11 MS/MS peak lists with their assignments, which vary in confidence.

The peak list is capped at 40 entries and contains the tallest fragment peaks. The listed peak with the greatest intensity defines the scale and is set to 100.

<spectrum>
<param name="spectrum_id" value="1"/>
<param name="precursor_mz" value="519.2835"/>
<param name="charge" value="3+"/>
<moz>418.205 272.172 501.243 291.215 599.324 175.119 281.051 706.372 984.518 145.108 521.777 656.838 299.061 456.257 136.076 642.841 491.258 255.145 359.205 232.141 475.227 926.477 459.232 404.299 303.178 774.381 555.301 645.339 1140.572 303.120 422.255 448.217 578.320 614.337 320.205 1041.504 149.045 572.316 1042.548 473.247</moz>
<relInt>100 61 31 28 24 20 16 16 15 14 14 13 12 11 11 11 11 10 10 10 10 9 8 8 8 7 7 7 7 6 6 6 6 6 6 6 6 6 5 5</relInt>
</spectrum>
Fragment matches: no ion series assigned
Putative peptide: no reliable match

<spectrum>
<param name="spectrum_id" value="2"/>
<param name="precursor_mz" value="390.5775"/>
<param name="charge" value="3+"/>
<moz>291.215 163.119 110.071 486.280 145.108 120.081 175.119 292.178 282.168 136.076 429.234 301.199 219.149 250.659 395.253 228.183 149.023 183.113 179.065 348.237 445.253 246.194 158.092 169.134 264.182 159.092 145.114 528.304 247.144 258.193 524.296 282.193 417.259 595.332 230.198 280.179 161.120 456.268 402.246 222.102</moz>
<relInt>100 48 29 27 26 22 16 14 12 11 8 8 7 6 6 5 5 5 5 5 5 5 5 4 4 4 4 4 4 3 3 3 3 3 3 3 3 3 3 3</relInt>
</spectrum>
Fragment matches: no ion series assigned
Putative peptide: no peptide assigned

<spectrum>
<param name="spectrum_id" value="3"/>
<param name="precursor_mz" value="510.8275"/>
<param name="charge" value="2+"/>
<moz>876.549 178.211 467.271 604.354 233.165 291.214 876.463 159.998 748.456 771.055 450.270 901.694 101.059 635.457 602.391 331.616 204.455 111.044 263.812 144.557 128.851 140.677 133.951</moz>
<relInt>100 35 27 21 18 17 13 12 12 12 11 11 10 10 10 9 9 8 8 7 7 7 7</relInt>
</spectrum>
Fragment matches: no ion series assigned
Putative peptide: unknown

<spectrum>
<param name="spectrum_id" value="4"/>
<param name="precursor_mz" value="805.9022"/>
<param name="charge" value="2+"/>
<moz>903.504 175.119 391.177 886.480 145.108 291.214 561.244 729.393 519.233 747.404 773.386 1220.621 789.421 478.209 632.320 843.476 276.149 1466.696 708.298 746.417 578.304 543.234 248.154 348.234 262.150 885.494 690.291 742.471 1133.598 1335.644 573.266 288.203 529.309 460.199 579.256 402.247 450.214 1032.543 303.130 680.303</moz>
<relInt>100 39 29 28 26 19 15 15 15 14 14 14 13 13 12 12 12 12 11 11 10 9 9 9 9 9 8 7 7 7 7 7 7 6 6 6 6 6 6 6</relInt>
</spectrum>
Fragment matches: no ion series assigned
Putative peptide: no peptide assigned

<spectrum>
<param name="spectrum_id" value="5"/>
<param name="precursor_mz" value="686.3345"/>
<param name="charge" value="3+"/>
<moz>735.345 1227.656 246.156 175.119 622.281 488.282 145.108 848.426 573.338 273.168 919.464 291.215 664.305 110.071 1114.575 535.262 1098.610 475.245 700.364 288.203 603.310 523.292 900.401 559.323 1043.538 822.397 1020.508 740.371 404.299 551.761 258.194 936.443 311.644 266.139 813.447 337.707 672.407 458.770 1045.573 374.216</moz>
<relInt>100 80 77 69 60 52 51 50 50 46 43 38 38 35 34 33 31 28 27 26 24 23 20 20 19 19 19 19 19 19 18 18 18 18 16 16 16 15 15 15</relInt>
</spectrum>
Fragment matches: no ion series assigned
Putative peptide: no confident match

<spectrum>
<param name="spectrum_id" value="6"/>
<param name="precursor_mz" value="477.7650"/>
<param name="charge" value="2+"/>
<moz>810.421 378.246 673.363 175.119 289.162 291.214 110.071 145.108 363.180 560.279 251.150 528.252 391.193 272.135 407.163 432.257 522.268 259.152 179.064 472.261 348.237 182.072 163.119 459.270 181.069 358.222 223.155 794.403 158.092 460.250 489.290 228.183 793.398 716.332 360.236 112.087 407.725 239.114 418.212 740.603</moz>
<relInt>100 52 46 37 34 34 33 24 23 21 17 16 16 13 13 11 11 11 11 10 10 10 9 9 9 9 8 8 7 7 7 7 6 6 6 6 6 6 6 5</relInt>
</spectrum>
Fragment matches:
| m/z | ion |
|---|---|
| 175.119 | y1 +R |
| 289.162 | y2 +N |
| 560.279 | y5 +AAE |
| 673.363 | y6 +L |
| 158.092 | y1-NH3 |
| 272.135 | y2-NH3 |
| 110.071 | immonium H |
| 112.087 | immonium R-NH3 |
| 145.108 | tag ion |
Putative peptide: [iTRAQ4plex]-HLAAENR
Confidence: strong
Other contenders: none in contention
Modifications: an iTRAQ 4-plex tag on the N-terminus
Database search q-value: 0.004

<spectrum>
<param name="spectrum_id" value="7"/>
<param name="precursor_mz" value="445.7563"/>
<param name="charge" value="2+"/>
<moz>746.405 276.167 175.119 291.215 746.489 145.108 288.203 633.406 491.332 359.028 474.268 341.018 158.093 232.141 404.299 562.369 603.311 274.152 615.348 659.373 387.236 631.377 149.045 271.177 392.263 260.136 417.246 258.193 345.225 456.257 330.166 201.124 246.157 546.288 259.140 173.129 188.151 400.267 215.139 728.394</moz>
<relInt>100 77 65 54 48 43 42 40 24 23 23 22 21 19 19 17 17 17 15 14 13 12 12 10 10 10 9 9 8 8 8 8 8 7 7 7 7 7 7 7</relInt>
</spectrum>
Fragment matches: no ion series assigned
Putative peptide: unidentified

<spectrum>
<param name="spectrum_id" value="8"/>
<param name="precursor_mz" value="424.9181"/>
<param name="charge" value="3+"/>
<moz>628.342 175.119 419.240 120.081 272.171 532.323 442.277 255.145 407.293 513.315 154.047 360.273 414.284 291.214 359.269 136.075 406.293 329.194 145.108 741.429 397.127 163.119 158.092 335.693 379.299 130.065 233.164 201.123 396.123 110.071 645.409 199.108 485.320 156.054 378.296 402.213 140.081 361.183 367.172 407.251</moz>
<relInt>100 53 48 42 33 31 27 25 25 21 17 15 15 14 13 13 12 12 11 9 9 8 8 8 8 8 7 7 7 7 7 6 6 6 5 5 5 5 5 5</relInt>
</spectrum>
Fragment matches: no ion series assigned
Putative peptide: no peptide assigned

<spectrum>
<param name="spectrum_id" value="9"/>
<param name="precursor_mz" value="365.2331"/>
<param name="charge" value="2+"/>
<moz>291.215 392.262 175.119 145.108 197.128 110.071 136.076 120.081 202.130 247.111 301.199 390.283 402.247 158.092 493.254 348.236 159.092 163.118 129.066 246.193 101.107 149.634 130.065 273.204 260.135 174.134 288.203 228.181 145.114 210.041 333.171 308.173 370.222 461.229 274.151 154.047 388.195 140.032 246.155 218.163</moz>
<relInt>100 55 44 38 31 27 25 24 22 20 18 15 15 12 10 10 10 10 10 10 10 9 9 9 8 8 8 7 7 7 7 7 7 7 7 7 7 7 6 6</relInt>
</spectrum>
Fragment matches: no ion series assigned
Putative peptide: no confident match

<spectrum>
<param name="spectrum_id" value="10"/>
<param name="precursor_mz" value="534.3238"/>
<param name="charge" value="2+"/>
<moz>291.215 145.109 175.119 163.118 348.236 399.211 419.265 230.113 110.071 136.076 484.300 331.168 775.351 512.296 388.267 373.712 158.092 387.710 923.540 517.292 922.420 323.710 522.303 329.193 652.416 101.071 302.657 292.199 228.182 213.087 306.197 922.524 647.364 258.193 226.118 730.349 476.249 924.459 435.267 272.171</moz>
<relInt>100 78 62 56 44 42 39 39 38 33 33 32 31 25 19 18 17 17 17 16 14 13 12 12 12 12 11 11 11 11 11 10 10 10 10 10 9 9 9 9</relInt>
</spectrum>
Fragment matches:
| m/z | ion |
|---|---|
| 175.119 | y1 +R |
| 158.092 | y1-NH3 |
| 101.071 | immonium Q |
| 110.071 | immonium H |
| 145.109 | tag ion |
Putative peptide: [iTRAQ4plex]-SHLAIVQR
Confidence: very weak
Other contenders: [iTRAQ4plex]-TVSISGSK[iTRAQ4plex] with an M+1 precursor (very weak)

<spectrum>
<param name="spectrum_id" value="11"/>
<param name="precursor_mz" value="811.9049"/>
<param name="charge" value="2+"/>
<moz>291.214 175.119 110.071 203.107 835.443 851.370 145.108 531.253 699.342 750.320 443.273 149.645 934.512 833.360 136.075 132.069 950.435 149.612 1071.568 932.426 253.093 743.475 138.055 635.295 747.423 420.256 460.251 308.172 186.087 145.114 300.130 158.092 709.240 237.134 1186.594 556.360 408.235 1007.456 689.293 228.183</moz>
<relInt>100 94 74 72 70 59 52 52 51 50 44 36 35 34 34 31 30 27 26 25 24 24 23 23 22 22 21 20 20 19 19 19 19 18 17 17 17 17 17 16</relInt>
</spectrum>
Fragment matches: no ion series assigned
Putative peptide: no confident match

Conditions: Organism of origin: Mus musculus. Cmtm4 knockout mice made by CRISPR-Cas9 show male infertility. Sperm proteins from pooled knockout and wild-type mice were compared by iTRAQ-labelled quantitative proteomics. Sample details: material: sperm; itraq mix: Cmtm4 knockout and wild type. Proteins were digested with trypsin. For these measurements the instrument was Q Exactive.